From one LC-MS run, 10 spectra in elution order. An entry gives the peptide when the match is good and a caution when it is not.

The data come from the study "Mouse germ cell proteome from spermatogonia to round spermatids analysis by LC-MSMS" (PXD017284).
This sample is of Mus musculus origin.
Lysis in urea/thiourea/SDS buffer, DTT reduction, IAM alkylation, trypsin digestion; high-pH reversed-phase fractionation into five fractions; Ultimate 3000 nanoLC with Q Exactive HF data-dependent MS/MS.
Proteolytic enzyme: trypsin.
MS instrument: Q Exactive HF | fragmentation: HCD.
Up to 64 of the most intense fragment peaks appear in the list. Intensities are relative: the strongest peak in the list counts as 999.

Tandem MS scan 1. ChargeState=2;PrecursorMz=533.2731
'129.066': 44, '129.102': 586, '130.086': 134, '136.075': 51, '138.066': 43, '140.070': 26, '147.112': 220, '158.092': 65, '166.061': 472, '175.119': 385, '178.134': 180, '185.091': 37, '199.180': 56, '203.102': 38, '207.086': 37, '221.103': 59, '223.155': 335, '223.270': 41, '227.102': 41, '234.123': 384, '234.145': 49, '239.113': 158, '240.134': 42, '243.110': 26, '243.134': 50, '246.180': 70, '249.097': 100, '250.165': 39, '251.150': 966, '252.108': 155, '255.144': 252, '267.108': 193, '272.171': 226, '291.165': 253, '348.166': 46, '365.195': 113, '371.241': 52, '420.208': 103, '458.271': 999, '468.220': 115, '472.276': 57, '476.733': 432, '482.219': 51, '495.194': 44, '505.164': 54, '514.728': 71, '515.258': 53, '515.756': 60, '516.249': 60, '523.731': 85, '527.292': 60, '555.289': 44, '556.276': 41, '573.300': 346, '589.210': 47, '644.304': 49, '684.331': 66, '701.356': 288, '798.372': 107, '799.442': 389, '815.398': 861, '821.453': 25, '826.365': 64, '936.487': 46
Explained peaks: y1-NH3 at 158.092, y1 at 175.119, a2 at 223.155, internal NQ at 243.110, b2 at 251.150, internal HN at 252.108, y2-NH3 at 255.144, y2 at 272.171, b3-NH3 at 348.166, b3 at 365.195, y3 at 371.241, y4 at 458.271, y8-NH3(2+) at 468.220, y8(2+) at 476.733, internal HNQN[Deamidated] at 495.194, y5-H2O at 555.289, y5-NH3 at 556.276, y5 at 573.300, y6-NH3 at 684.331, y6 at 701.356, y7-NH3 at 798.372, y7 at 815.398
Peptide candidates:
  LHNQN[Deamidated]SVPR (0.99)

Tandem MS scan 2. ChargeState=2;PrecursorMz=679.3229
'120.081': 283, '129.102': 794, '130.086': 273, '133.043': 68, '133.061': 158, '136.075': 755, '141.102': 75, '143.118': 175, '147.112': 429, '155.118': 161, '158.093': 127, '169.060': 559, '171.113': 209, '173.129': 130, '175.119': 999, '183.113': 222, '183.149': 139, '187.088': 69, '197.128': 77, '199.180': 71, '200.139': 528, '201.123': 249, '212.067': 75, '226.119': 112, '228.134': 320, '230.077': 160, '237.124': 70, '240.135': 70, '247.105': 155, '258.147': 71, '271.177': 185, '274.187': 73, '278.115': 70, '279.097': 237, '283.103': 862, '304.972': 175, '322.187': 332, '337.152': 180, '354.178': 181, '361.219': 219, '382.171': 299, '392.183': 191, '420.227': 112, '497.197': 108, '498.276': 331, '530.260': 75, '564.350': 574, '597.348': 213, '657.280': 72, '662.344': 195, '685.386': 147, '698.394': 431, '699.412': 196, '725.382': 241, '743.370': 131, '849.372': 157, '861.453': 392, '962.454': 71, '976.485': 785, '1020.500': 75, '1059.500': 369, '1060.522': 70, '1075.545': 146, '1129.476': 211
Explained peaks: imm Y at 136.075, y1-NH3 at 158.093, b2 at 169.060, internal TV-CO at 173.129, y1 at 175.119, internal TV-H2O at 183.113, internal TV at 201.123, internal N[Ammonia-loss]N at 212.067, y2 at 274.187, internal DY at 279.097, b3 at 283.103, a4 at 354.178, y3 at 361.219, b4 at 382.171, b5 at 497.197, y4 at 498.276, y5 at 597.348, y6 at 698.394, y7 at 861.453, y8 at 976.485, y9 at 1075.545
Peptide candidates:
  AN[Ammonia-loss]NVDYTVHSVR (0.70)

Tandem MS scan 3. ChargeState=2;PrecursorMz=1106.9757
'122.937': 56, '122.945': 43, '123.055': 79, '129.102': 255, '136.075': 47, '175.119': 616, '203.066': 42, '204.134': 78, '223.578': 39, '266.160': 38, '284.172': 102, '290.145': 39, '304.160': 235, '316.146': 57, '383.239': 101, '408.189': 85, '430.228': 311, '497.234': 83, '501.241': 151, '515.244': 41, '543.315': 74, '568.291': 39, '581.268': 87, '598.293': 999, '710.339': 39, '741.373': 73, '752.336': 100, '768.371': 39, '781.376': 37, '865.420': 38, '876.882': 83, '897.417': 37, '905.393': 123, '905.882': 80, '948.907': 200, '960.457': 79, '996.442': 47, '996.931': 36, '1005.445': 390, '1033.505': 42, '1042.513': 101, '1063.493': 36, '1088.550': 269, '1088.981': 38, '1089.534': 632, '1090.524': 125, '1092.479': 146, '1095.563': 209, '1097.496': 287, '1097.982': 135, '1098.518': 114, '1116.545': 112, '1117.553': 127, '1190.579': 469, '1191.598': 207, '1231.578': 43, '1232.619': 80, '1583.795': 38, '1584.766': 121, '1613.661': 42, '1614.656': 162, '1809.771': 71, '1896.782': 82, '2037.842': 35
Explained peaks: imm Y at 136.075, y1 at 175.119, b2 at 203.066, y2 at 290.145, b3 at 316.146, y4 at 501.241, y5-NH3 at 581.268, y5 at 598.293, b19(2+) at 905.393, prec-H2O(2+) at 1097.982, b19 at 1809.771
Peptide candidates:
  SDISGSCGISAGGYKECPPNDR (0.60)

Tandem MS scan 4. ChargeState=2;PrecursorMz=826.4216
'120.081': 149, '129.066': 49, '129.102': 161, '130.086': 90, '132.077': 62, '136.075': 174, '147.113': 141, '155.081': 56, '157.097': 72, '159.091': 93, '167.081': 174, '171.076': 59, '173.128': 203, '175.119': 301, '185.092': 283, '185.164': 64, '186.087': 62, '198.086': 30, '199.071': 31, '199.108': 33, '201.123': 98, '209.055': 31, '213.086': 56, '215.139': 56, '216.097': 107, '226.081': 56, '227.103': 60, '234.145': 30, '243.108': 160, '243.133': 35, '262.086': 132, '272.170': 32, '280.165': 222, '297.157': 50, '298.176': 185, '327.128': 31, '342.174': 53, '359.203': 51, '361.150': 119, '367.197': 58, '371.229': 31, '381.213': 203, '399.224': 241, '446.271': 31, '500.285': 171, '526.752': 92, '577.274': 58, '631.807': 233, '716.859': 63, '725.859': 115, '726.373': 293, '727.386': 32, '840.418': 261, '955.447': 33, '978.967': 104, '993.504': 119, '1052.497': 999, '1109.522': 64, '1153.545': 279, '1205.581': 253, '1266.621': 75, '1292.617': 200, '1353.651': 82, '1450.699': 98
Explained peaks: internal PS-CO at 157.097, internal PS-H2O at 167.081, a2 at 173.128, y1 at 175.119, internal PS at 185.092, internal TP at 199.108, b2 at 201.123, internal PD at 213.086, internal LT at 215.139, internal PE at 227.103, b3-H2O at 280.165, b3 at 298.176, internal PDN at 327.128, b4-H2O at 367.197, internal PSLT at 399.224, y4 at 500.285, y9(2+) at 526.752, y10(2+) at 577.274, y13-H2O(2+) at 716.859, y13(2+) at 725.859, y6 at 726.373, y7 at 840.418, y8 at 955.447, y9 at 1052.497, y10 at 1153.545, y11 at 1266.621, y12 at 1353.651, y13 at 1450.699
Peptide candidates:
  SLPSLTPDNPEPVER picked at isotope +1 (0.99)

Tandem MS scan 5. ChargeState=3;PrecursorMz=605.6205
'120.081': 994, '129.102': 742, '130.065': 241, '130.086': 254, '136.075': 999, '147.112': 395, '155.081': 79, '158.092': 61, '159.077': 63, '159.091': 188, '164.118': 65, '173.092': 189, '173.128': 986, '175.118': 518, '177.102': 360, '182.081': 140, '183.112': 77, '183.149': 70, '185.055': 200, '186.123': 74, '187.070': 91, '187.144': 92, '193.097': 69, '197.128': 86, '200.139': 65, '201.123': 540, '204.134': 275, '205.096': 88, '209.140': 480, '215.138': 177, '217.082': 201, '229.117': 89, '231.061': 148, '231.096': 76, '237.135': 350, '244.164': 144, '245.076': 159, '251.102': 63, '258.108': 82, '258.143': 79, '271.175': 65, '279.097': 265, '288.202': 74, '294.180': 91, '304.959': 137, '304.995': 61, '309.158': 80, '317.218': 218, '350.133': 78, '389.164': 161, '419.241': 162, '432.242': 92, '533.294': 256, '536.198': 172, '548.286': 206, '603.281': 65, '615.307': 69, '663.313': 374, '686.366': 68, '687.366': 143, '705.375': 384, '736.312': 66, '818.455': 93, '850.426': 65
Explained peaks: y1-H2O at 129.102, y1-NH3 at 130.086, imm Y at 136.075, y1 at 147.112, a2 at 173.128, b2-H2O at 183.112, y2-H2O at 186.123, b2 at 201.123, y2 at 204.134, internal DAA at 258.108, y5-H2O(2+) at 258.143, y3 at 317.218, internal YDA at 350.133, internal TATD at 389.164, y4 at 432.242, y5 at 533.294, b6-H2O at 603.281, y7-H2O at 687.366, y7 at 705.375, b7 at 736.312, y8 at 818.455
Peptide candidates:
  TVYDAADMELTATDIGK picked at isotope +1 (0.99)

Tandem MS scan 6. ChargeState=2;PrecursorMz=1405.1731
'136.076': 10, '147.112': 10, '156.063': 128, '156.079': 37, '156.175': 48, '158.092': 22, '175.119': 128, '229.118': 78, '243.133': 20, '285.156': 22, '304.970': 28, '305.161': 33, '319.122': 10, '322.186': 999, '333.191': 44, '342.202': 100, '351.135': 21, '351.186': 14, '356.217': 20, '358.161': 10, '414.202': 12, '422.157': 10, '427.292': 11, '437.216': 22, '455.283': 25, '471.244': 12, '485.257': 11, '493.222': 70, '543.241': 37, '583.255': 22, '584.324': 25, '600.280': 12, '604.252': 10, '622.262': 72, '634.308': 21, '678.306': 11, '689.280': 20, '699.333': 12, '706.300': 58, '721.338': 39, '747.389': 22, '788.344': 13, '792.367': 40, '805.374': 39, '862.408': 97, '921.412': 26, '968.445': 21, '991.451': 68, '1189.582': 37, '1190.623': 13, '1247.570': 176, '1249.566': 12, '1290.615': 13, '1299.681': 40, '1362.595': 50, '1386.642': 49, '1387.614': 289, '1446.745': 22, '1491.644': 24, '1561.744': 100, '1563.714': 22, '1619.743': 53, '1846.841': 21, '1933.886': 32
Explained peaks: imm Y at 136.076, y1 at 147.112, b2 at 229.118, y2 at 333.191, b3 at 342.202, internal ELI at 356.217, a4 at 427.292, b4 at 455.283, internal ELIE at 485.257, y3 at 493.222, b5 at 584.324, y4-H2O at 604.252, y4 at 622.262, y5 at 721.338, b6 at 747.389, y6 at 792.367, y7 at 921.412, y11 at 1247.570, y22(2+) at 1290.615, b11-H2O at 1299.681, y12 at 1362.595, b12 at 1446.745, y13 at 1491.644, y14 at 1619.743, y16 at 1846.841, y17 at 1933.886
Peptide candidates:
  VELIEYQSNIKEDPSAAEAVEC[Carbamidomethyl]WK picked at isotope +1 (0.99)

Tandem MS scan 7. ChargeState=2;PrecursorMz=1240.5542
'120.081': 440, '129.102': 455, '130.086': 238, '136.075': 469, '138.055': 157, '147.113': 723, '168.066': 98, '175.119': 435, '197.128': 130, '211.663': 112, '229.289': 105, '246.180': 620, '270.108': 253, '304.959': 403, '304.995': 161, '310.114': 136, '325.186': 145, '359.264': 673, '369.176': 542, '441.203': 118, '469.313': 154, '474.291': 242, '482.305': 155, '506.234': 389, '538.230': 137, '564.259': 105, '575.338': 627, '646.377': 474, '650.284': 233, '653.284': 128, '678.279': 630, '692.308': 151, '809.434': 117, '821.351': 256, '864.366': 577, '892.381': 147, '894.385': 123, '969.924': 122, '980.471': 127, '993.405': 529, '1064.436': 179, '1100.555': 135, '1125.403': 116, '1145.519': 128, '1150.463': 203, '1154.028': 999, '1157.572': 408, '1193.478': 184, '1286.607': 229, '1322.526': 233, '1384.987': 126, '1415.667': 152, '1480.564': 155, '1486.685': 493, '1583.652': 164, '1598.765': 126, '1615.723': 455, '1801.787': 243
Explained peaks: imm F at 120.081, y1-H2O at 129.102, y1-NH3 at 130.086, imm Y at 136.075, y1 at 147.113, internal PV at 197.128, y2 at 246.180, b3 at 270.108, internal GDH at 310.114, y3 at 359.264, b4 at 369.176, y4 at 474.291, internal PVGDH at 506.234, y5 at 575.338, y6 at 646.377, a7 at 650.284, b7 at 678.279, internal PVGDHW at 692.308, y7 at 809.434, b8 at 864.366, b9 at 993.405, b10 at 1064.436, y10 at 1100.555, y21-NH3(2+) at 1145.519, y21(2+) at 1154.028, y11 at 1157.572, b11 at 1193.478, y12 at 1286.607, b12 at 1322.526, y13 at 1415.667, y14 at 1486.685, b15 at 1583.652, y15 at 1615.723
Peptide candidates:
  GDPVGDHWEAEEGGFSYATDLVK picked at isotope +1 (0.99)

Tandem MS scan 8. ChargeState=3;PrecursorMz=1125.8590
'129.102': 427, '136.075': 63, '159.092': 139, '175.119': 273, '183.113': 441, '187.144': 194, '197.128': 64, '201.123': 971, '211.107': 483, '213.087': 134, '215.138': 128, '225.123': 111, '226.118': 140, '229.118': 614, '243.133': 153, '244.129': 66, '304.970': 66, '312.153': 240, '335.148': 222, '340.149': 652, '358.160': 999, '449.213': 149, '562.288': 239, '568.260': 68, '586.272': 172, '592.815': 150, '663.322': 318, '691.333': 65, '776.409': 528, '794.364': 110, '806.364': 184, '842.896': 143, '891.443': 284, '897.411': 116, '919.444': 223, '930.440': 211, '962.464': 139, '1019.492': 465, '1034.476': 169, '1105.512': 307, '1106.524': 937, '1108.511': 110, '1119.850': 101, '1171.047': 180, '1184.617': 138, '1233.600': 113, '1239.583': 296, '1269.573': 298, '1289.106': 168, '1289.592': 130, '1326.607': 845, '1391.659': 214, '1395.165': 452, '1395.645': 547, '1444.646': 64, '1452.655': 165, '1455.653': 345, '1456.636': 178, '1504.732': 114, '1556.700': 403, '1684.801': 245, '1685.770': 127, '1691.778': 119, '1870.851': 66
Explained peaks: imm Y at 136.075, y1 at 175.119, internal IT-CO at 187.144, internal IT-H2O at 197.128, a2 at 201.123, b2-H2O at 211.107, internal DP at 213.087, internal IT at 215.138, internal EL-H2O at 225.123, b2 at 229.118, internal EL at 243.133, internal DK at 244.129, internal PDV at 312.153, y2 at 335.148, b3-H2O at 340.149, b3 at 358.160, internal PDVH at 449.213, b5-H2O at 568.260, b5 at 586.272, y5 at 663.322, y6 at 776.409, y15(2+) at 842.896, y7 at 891.443, b8 at 897.411, y8 at 962.464, y9 at 1019.492, b9 at 1034.476, y20-H2O(2+) at 1105.512, y10 at 1106.524, prec-NH3(3+) at 1119.850, y21(2+) at 1171.047, y22(2+) at 1239.583, y11 at 1269.573, y23(2+) at 1289.106, y12 at 1326.607, y25(2+) at 1395.165, y26(2+) at 1452.655, y13 at 1455.653, b13 at 1504.732, y14 at 1556.700, y15 at 1684.801, y17 at 1870.851
Peptide candidates:
  EVELDPDVHLEDIADKTEGYSGADITNIC[Carbamidomethyl]R picked at isotope +1 (0.99)

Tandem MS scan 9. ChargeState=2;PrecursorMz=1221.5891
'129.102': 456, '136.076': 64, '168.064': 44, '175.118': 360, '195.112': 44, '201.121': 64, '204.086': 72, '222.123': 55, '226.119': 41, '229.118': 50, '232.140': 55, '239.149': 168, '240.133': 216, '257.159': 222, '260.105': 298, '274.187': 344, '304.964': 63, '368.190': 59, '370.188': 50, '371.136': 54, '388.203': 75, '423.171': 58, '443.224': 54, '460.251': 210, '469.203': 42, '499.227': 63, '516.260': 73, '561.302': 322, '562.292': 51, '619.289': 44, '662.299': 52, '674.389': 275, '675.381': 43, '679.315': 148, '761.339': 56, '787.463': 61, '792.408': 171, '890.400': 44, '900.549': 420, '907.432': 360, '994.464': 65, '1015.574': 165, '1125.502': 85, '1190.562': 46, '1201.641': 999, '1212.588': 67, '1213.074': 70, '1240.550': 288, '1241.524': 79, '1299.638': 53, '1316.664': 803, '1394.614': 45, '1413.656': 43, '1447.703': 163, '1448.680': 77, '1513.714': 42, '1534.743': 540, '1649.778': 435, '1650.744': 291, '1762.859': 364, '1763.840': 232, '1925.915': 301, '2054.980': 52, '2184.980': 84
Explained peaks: imm Y at 136.076, y1 at 175.118, internal LD-CO at 201.121, internal LD at 229.118, b2-H2O at 239.149, b2-NH3 at 240.133, b2 at 257.159, internal QM at 260.105, y2 at 274.187, b3-H2O at 370.188, b3 at 388.203, internal MQY at 423.171, y4-NH3 at 443.224, y4 at 460.251, b4-NH3 at 499.227, b4 at 516.260, y5 at 561.302, b5-NH3 at 662.299, y6 at 674.389, b5 at 679.315, y7 at 787.463, b6 at 792.408, b7-NH3 at 890.400, y8 at 900.549, b7 at 907.432, b8 at 994.464, y9 at 1015.574, b9 at 1125.502, y11 at 1201.641, prec-NH3(2+) at 1212.588, y12-NH3 at 1299.638, y12 at 1316.664, y13 at 1447.703, y14 at 1534.743, y15 at 1649.778, y16 at 1762.859, y17 at 1925.915, y19 at 2184.980
Peptide candidates:
  KQMQYLDSMN[Deamidated]GEDLLLTGEVR picked at isotope +1 (0.90)

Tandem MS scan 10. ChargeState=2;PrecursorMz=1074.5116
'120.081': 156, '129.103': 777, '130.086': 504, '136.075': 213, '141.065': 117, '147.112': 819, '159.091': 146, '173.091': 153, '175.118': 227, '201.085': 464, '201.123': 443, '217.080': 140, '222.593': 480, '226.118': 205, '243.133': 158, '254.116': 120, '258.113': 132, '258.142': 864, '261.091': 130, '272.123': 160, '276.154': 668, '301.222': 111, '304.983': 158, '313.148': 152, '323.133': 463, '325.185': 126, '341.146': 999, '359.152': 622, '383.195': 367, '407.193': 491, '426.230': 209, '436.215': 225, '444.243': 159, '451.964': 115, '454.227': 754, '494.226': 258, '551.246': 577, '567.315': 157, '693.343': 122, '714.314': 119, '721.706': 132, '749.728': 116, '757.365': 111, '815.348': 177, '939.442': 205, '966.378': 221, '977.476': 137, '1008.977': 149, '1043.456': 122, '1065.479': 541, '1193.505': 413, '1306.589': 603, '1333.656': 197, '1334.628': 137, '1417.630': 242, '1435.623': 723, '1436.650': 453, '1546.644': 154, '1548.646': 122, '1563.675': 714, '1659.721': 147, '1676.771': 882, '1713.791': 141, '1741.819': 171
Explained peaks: y1-H2O at 129.103, y1-NH3 at 130.086, imm Y at 136.075, y1 at 147.112, a2 at 173.091, b2 at 201.085, internal SI at 201.123, internal EL at 243.133, b3-H2O at 254.116, y2-H2O at 258.142, internal ME at 261.091, b3 at 272.123, y2 at 276.154, b4-H2O at 341.146, b4 at 359.152, y3 at 407.193, b5-H2O at 454.227, y4 at 494.226, y5 at 551.246, b6-H2O at 567.315, y6 at 714.314, y7 at 815.348, y8 at 966.378, y10 at 1193.505, y11 at 1306.589, b12 at 1333.656, y12-H2O at 1417.630, y12 at 1435.623, y13-NH3 at 1546.644, y13 at 1563.675, y14 at 1676.771, b16 at 1741.819
Peptide candidates:
  EAASILQELQVETYGSMEK + a sodium ion in place of a proton (+21.982 Da) (site open) (0.90)